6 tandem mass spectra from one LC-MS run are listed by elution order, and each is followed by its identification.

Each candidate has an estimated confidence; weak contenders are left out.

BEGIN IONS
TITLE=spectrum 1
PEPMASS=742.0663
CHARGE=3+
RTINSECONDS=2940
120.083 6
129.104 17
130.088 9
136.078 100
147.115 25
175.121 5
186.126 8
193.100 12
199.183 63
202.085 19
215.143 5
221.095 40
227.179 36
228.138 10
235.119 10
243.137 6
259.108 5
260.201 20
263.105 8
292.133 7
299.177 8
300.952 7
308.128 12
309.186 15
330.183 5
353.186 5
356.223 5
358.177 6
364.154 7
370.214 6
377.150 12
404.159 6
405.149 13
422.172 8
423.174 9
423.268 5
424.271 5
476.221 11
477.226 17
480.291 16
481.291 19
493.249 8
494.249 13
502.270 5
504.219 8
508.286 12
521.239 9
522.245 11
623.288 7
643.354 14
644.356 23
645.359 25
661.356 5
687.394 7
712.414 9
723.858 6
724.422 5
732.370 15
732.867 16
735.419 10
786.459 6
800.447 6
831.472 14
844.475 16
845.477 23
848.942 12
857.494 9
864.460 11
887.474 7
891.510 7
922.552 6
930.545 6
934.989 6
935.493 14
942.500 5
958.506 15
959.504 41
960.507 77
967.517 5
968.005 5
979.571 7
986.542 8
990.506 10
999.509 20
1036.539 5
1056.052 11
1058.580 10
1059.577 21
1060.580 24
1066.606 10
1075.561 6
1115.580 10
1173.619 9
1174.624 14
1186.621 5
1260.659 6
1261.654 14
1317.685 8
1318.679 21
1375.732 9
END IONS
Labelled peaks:
129.104	y1-H2O
130.088	y1-NH3
147.115	y1
199.183	a2
227.179	b2
260.201	y2
356.223	b3
476.221	int. NLTM[Oxidation]
508.286	y4
735.419	y6
848.942	y15++
864.460	y7
934.989	y17++
935.493	y8
990.506	y18-H2O++
999.509	y18++
1036.539	y9
1056.052	y19++
1075.561	b10
1260.659	y11-H2O
1261.654	y11-NH3
1375.732	y12
Interpretation: ILETAPHSPELTAENLTM[Oxidation]IK
Conf.: firm, 99%
Calculated mass: 2223.1457 Da
Error: +14.1 ppm
Explained intensity: 25%
Bond coverage: 13 of 19
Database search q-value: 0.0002
Probably co-isolated: LNAAEEAVQEAAIR, charge 2, m/z 742.90; its peaks: y1 175.121, b2 228.138, b3 299.177, b4 370.214, y7 786.459, y8 857.494, y9 986.542, y10 1115.580, y11 1186.621

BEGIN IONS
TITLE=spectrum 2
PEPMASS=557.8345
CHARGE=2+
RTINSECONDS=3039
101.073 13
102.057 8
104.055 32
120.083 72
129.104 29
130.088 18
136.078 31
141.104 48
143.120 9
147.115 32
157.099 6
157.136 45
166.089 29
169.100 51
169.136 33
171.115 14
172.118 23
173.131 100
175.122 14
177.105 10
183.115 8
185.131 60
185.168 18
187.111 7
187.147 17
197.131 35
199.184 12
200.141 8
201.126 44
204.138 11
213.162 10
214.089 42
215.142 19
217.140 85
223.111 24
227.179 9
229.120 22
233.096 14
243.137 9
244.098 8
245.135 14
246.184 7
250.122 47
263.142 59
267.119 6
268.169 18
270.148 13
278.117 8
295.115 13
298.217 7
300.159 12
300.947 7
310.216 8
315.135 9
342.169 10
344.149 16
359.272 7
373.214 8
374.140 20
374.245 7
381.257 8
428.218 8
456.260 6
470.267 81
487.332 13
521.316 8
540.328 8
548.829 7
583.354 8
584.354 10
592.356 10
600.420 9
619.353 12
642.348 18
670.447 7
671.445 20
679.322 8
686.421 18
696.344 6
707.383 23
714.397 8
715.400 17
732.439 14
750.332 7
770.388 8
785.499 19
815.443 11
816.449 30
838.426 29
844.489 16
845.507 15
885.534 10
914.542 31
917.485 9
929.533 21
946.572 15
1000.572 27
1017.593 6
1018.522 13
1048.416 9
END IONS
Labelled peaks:
101.073	imm(Q)
102.057	imm(E)
129.104	y1-H2O
130.088	y1-NH3
147.115	y1
173.131	a2
183.115	b2-H2O
201.126	b2
246.184	y2
359.272	y3
487.332	y4
548.829	parent-H2O++
600.420	y5
785.499	y7
914.542	y8
Interpretation: SLENAIQLVK
Conf.: firm, 99%
Calculated mass: 1113.6394 Da
Error: +13.5 ppm
Explained intensity: 17%
Bond coverage: 7 of 9
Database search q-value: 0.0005
Probably co-isolated: IALTMLPPEK, charge 2, m/z 556.83; its peaks: b2 185.131, b3 298.217, y3 373.214, y4 470.267, y5 583.354, y6 714.397, y7 815.443

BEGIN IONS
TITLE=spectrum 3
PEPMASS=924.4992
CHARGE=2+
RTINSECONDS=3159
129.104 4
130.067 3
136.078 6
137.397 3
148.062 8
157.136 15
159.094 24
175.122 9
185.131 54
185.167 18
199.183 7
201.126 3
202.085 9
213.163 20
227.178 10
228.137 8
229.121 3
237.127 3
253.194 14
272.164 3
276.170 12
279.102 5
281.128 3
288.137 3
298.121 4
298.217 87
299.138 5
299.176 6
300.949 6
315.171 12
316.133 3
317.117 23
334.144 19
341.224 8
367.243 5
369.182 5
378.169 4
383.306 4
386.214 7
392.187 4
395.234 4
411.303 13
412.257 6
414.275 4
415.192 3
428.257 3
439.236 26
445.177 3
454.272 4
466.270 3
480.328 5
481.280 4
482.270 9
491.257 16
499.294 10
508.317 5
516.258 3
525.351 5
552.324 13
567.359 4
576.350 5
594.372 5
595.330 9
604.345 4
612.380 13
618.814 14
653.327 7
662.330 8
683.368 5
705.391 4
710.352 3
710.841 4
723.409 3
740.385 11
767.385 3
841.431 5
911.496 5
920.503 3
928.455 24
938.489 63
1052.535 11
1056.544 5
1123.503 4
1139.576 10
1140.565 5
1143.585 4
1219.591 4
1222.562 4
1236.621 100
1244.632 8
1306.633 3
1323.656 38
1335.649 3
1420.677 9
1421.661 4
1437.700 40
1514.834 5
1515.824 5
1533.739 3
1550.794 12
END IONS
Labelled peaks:
136.078	imm(Y)
157.136	a2
175.122	y1
185.131	b2
199.183	int. LI-CO
202.085	int. NS
227.178	int. LI
228.137	int. LN
276.170	y2
281.128	int. NSP-H2O
298.217	b3
299.138	int. NSP
315.171	int. LNS
341.224	int. ILN
383.306	a4
411.303	b4
428.257	int. ILNS
439.236	y3
508.317	b5-NH3
525.351	b5
552.324	y4
594.372	b6-H2O
612.380	b6
618.814	y11++
653.327	y12-H2O++
662.330	y12++
683.368	y5
710.352	y13-H2O++
710.841	y13-NH3++
740.385	y6
767.385	y14-NH3++
841.431	y7
938.489	y8
1052.535	y9
1139.576	y10
1219.591	y11-NH3
1236.621	y11
1306.633	y12-NH3
1323.656	y12
1420.677	y13-NH3
1437.700	y13
1550.794	y14
Interpretation: ALILNSPSNPTGMIYTR
Conf.: firm, 99%
Calculated mass: 1846.9611 Da
Error: +12.3 ppm
Explained intensity: 64%
Bond coverage: 15 of 16
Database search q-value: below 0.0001

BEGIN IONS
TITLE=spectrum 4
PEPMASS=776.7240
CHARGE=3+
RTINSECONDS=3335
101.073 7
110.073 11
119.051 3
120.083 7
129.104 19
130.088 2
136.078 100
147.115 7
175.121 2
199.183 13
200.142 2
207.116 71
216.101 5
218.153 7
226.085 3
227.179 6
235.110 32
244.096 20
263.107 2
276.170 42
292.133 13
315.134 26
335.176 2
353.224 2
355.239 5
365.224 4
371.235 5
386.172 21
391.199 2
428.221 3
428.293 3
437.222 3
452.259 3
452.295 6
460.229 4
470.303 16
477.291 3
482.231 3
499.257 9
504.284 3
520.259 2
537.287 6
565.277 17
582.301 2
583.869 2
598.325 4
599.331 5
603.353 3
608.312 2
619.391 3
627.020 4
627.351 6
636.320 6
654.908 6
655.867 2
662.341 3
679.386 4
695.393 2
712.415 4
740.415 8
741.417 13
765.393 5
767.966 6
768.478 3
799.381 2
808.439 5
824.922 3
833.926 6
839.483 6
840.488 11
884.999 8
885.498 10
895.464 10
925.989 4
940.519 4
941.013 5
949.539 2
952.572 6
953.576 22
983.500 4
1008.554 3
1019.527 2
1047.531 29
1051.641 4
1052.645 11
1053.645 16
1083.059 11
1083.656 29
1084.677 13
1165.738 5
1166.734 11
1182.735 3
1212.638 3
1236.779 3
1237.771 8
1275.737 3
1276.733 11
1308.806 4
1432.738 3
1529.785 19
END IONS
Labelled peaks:
110.073	imm(H)
120.083	imm(F)
129.104	y1-H2O
130.088	y1-NH3
136.078	imm(Y)
147.115	y1
200.142	y2-H2O
207.116	a2
218.153	y2
235.110	b2
292.133	b3
365.224	y3
437.222	int. DAIH
452.259	y4
679.386	y6
765.393	y14++
799.381	b8
808.439	y7
824.922	y15-H2O++
833.926	y15++
895.464	y8
925.989	y17++
983.500	y18++
1008.554	y9
1047.531	y20++
1083.059	y21++
1212.638	y11
1432.738	y13
1529.785	y14
Interpretation: YAGADAIHPGYGFLSENLSFAK
Conf.: firm, 99%
Calculated mass: 2327.1222 Da
Error: +12.0 ppm
Explained intensity: 43%
Bond coverage: 17 of 21
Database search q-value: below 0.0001
Probably co-isolated: NEAALVLVHVIDTR, charge 2, m/z 775.45; its peaks: y1 175.121, b2 244.096, y2 276.170, b3 315.134, b4 386.172, y3 391.199, b5 499.257, y4 504.284, b6 598.325, y5 603.353, y6 740.415, y7 839.483, y8 952.572, y9 1051.641

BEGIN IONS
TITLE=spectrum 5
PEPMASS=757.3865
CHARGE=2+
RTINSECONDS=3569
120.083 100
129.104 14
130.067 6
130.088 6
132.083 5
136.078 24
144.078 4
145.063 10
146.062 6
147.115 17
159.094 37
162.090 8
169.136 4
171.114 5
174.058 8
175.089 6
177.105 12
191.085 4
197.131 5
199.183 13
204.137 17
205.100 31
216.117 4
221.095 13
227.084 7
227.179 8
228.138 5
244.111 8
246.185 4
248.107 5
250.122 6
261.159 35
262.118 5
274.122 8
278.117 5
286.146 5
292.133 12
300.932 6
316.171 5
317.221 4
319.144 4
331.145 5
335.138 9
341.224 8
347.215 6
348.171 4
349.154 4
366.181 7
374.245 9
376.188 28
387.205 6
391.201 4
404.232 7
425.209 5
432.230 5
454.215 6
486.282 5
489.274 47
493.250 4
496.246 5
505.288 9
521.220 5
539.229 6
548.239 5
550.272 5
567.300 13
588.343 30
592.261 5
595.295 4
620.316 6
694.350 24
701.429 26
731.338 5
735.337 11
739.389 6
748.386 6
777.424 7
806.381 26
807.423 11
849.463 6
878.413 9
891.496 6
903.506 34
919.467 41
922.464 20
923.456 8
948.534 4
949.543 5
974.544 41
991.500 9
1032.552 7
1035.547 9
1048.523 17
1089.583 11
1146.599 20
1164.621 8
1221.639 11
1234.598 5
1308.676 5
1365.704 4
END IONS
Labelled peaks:
120.083	imm(F)
129.104	y1-H2O
130.088	y1-NH3
136.078	imm(Y)
147.115	y1
204.137	y2
221.095	b2
228.138	int. GGI
317.221	y3
319.144	int. GFGG
341.224	int. GGIL
374.245	y4
505.288	y5
567.300	a6
595.295	b6
620.316	y6
735.337	y7
806.381	y8
919.467	y9
1032.552	y10
1089.583	y11
1146.599	y12
Interpretation: YGFGGILADDMGLGK
Conf.: good, 90%
Calculated mass: 1512.7283 Da
Error: +19.9 ppm
Explained intensity: 32%
Bond coverage: 13 of 14
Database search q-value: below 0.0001
Probably co-isolated: KGTGQGSDFLGWIDLPTAYDK, charge 3, m/z 757.05; its peaks: y3 425.209, y4 496.246, y6 694.350, b8 731.338, b9 878.413, y8 922.464, b10 991.500, y9 1035.547, b11 1048.523, y10 1221.639, b12 1234.598

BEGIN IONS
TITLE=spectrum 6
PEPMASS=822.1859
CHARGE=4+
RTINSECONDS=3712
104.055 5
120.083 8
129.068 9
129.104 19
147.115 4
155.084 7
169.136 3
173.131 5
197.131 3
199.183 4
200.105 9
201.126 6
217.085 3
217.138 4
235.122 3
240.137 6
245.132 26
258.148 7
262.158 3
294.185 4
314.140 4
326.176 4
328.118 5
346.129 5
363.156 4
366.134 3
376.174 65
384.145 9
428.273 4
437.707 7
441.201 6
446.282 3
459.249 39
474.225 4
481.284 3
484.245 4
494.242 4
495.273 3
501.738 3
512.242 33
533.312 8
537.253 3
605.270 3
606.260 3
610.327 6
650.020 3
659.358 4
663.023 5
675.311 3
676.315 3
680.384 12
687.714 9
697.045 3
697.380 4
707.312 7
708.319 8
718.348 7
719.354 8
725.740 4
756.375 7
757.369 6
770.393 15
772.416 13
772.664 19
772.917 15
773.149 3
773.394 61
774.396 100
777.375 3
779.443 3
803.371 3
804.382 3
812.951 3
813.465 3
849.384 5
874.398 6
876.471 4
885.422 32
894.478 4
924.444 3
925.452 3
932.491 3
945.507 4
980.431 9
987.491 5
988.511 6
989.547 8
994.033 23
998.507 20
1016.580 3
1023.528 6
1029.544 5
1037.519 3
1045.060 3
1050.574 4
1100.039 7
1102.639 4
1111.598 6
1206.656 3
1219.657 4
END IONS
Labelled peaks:
104.055	imm(M)
120.083	imm(F)
129.068	b2
129.104	y1-H2O
147.115	y1
200.105	b3
294.185	y2
663.023	y18+++
770.393	y7
772.416	y28++++
772.664	y28++++ isotope
772.917	y28++++ 2nd isotope
885.422	y8
945.507	b18++
994.033	y18++
998.507	y9
1029.544	y28+++
1050.574	y19++
1111.598	y10
1206.656	y22++
Interpretation: AGAPTDM[Oxidation]TIQALLPHLDKGDILIDGGNTFFK
Conf.: good, 90%
Calculated mass: 3284.6751 Da
Error: +12.0 ppm
Explained intensity: 25%
Bond coverage: 12 of 30
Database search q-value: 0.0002

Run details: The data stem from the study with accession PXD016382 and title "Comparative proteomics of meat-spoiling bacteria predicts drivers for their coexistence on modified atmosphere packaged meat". Recorded for this sample: material: bacterial cells; medium: meat simulation medium; time: exponential growth phase. For digestion, trypsin was used. Instrument used: Q Exactive HF-X. Fragmentation used: HCD.